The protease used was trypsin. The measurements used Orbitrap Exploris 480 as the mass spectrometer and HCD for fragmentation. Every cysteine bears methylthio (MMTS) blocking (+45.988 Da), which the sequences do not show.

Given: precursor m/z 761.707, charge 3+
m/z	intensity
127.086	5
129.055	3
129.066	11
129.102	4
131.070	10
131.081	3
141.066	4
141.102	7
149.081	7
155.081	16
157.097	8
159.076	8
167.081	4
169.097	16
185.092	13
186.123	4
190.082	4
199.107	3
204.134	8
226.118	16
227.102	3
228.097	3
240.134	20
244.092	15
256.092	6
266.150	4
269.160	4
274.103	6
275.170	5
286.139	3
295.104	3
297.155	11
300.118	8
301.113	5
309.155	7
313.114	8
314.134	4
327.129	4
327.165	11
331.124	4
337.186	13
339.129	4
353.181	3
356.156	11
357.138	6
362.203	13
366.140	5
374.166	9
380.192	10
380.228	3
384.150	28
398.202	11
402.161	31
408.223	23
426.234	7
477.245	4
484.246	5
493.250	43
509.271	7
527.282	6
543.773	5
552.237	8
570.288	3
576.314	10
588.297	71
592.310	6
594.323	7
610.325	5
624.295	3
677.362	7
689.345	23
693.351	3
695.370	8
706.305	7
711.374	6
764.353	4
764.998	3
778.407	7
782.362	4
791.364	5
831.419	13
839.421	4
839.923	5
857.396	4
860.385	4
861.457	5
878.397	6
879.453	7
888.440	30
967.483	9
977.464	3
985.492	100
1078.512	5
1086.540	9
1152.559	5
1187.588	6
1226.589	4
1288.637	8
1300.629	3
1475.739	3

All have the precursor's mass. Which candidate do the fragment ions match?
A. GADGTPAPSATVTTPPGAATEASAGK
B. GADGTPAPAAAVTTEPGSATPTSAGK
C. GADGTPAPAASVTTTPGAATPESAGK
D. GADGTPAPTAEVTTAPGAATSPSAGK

C fits best. Totals of matched b and y ions: 7 for A, 7 for B, 17 for C and 7 for D.

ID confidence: 99%
Matched peaks: 127.086 [int PG-CO], 129.066 [b2], 129.102 [y1-H2O], 131.081 [int GT-CO], 141.066 [int GT-H2O], 141.102 [int PA-CO], 155.081 [int PG], 159.076 [int GT], 169.097 [int PA], 186.123 [y2-H2O], 199.107 [int TP], 204.134 [y2], 226.118 [int PGA], 227.102 [int PE], 240.134 [int APA], 244.092 [b3], 256.092 [int DGT-H2O], 266.150 [int PAP], 274.103 [int DGT], 275.170 [y3], 286.139 [y6-NH3^2], 297.155 [int PGAA], 301.113 [b4], 314.134 [int PES], 327.165 [int GTPA], 337.186 [int PAPA], 362.203 [y4], 374.166 [a5], 384.150 [b5-H2O], 398.202 [int PGAAT], 402.161 [b5], 408.223 [int PAPAA], 426.234 [int PAASV], 484.246 [y11-H2O^2], 493.250 [y11^2], 527.282 [int PAASVT], 543.773 [y12^2], 552.237 [b7-H2O], 570.288 [y6-H2O], 588.297 [y6], 689.345 [y7], 791.364 [b10-H2O], 831.419 [y9], 878.397 [b11-H2O], 888.440 [y10], 967.483 [y11-H2O], 977.464 [b12-H2O], 985.492 [y11], 1078.512 [b13-H2O], 1086.540 [y12], 1187.588 [y13], 1288.637 [y14]